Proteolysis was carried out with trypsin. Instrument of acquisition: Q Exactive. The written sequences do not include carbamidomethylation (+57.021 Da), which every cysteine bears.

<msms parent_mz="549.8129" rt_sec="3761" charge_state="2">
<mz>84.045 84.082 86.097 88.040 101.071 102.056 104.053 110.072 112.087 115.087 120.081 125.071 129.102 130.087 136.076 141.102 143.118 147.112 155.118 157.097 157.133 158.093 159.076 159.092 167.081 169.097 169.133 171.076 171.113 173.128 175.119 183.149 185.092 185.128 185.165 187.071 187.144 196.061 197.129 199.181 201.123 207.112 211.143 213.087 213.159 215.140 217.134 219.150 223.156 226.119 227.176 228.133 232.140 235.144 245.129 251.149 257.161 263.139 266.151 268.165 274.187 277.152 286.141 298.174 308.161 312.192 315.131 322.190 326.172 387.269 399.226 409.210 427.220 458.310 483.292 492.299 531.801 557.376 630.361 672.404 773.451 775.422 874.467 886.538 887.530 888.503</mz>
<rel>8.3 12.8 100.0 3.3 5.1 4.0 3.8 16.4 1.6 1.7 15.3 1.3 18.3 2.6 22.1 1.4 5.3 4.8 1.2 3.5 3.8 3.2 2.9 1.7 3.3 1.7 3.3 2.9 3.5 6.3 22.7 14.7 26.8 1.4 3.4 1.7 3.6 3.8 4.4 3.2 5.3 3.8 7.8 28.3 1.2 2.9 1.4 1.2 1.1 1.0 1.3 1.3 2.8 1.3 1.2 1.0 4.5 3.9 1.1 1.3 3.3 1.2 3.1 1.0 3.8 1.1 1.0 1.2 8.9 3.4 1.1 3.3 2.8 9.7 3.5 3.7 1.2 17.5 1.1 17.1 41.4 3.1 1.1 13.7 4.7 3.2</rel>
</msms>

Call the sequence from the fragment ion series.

Precursor record: m/z 549.8129 | charge 2+ | neutral mass 1097.611 Da.

y series (read from the C-terminus; start 19.018, water plus a proton):
y1 175.119: +156.101 = R
y2 274.187: +99.068 = V
y3 387.269: +113.082 = L/I
y4 458.310: +71.041 = A
y5 557.376: +99.066 = V
y6 672.404: +115.028 = D
y7 773.451: +101.047 = T
y8 886.538: +113.087 = L/I
What remains between the final y ion and the whole peptide (MH+)? 212.08 = possibly D + P (order not shown)

b series from the N-terminal end, starting value H+ (1.007):
b2 213.087: +212.080 = possibly D + P (order not shown)
b3 326.172: +113.085 = L/I
b4 427.220: +101.048 = T

Reading, N- to C-terminus: [gap 212.080]LTDVALVR (unresolved stretches are given as masses). I and L are not distinguished.

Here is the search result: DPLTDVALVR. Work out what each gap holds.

212.080 Da is DP, whose residues add up to 212.080.
Peptide mass: 1097.608 Da (calculated).

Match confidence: 99%
Fragment matches:
86.097	imm L/I
88.040	a1
112.087	imm R-17
143.118	VA-28 internal
157.133	AL-28 internal
158.093	y1-17
171.113	VA internal
175.119	y1
183.149	PL-28 internal
185.092	a2
185.128	AL internal
185.165	LV-28 internal
187.144	LT-28 internal
197.129	LT-18 internal
211.143	PL internal
213.087	b2
213.159	LV internal
215.140	LT internal
257.161	y2-17
274.187	y2
286.141	DVA internal
298.174	a3
308.161	b3-18
312.192	PLT internal
326.172	b3
387.269	y3
399.226	a4
409.210	b4-18
427.220	b4
458.310	y4
483.292	y9-18(2+)
492.299	y9(2+)
557.376	y5
672.404	y6
773.451	y7
886.538	y8